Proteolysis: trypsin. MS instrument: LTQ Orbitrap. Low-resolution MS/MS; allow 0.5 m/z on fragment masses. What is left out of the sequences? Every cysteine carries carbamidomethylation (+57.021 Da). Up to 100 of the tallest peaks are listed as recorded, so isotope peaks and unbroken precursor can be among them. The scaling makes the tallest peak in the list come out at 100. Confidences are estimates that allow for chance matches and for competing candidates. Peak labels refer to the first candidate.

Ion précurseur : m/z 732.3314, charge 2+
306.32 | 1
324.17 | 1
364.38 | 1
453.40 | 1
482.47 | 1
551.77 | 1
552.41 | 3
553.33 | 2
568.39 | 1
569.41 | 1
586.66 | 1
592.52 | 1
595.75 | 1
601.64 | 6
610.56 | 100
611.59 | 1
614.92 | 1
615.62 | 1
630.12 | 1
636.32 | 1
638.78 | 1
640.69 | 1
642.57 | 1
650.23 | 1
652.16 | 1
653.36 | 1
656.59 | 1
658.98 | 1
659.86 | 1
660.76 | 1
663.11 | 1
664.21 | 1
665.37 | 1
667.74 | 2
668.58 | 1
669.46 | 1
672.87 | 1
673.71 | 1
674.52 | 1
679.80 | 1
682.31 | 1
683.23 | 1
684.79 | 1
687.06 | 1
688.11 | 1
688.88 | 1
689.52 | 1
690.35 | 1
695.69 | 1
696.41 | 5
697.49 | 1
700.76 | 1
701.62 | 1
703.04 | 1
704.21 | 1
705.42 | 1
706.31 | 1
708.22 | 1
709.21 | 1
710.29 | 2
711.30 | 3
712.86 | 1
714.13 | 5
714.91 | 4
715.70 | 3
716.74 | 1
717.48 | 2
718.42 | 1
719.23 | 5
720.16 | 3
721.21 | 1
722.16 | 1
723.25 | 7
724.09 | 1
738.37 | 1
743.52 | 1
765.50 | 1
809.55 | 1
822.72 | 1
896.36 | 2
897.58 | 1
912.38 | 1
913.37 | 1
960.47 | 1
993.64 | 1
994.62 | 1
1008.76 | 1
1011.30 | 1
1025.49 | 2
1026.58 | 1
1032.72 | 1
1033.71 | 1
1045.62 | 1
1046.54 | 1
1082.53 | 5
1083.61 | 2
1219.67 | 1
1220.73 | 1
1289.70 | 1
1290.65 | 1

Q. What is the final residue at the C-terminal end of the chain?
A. That is arginine (R).

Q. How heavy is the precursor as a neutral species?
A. The m/z less the proton mass (1.00728), all multiplied by 2, is 1462.648 Da.

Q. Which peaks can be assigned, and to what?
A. 552.41 = y4, 610.56 = y11^2, 723.25 = p-18^2, 896.36 = y8, 1025.49 = y9, 1026.58 = y9 M+1, 1082.53 = y10, 1083.61 = y10 M+1

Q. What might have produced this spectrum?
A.
  FPHGESAADVYDR (0.99)

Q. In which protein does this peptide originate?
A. Broad-range acid phosphatase DET1 (DET1, Q99288), residues 233 to 245.

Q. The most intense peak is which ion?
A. The peak at m/z 610.56 is y11^2: the last 11 residues (HGESAADVYDR), charge 2+.

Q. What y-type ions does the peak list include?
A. y4, y8, y9, y10 and y11.